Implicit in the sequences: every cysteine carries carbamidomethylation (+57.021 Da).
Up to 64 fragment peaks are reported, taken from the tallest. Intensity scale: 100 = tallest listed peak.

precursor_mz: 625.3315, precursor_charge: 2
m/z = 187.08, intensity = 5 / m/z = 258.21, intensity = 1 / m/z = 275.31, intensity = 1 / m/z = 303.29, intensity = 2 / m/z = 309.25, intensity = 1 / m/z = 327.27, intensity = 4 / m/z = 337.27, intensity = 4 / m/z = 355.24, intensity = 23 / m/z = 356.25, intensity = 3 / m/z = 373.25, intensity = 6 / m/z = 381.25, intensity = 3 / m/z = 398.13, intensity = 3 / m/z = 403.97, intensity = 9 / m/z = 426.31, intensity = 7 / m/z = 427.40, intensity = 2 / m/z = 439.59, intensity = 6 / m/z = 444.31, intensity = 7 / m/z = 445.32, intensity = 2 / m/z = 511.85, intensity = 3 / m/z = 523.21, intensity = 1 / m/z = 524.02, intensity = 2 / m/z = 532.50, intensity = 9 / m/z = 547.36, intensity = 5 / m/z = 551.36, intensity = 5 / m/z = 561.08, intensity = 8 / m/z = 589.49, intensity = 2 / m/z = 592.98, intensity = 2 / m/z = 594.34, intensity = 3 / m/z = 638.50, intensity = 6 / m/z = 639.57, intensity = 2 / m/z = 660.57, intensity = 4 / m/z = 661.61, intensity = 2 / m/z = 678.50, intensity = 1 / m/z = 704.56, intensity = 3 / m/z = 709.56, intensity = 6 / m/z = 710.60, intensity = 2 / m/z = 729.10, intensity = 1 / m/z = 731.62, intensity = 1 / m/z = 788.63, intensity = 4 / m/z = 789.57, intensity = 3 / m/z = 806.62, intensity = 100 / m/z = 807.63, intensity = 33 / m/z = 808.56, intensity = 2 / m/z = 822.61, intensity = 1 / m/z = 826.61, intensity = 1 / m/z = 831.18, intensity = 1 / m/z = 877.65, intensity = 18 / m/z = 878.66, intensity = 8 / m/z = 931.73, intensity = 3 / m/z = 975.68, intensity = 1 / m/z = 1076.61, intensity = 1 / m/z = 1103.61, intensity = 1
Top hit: EGWAPASYLKK
Confidence in the match: firm, 99%
Theoretical neutral mass: 1248.6503 Da
Precursor mass error: -1.5 ppm
Share of listed intensity explained: 81%
Backbone bonds with an ion: 8 of 10
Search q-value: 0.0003
Measured neutral mass: 1248.648 Da
Assigned peaks: 187.08 b2 | 275.31 y2 | 355.24 b3-H2O | 373.25 b3 | 403.97 y7^2+ | 426.31 b4-H2O | 427.40 b4-H2O iso1 | 439.59 y8^2+ | 444.31 b4 | 445.32 b4 iso1 | 532.50 y9^2+ | 551.36 y4 | 561.08 y10^2+ | 594.34 b6-H2O | 638.50 y5 | 639.57 y5 iso1 | 709.56 y6 | 710.60 y6 iso1 | 788.63 y7-H2O | 806.62 y7 | 807.63 y7 iso1 | 877.65 y8 | 878.66 y8 iso1

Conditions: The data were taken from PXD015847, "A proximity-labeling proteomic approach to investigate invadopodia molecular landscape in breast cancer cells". This sample is of Homo sapiens origin. Sample details: strain: MDA-MB-231; material: cells; extract: avidin pulldown of biotinylated proteins. Cleavage enzyme: trypsin. Spectrometer: LTQ Orbitrap Velos. MS2 resolution: low (0.5 m/z tolerance).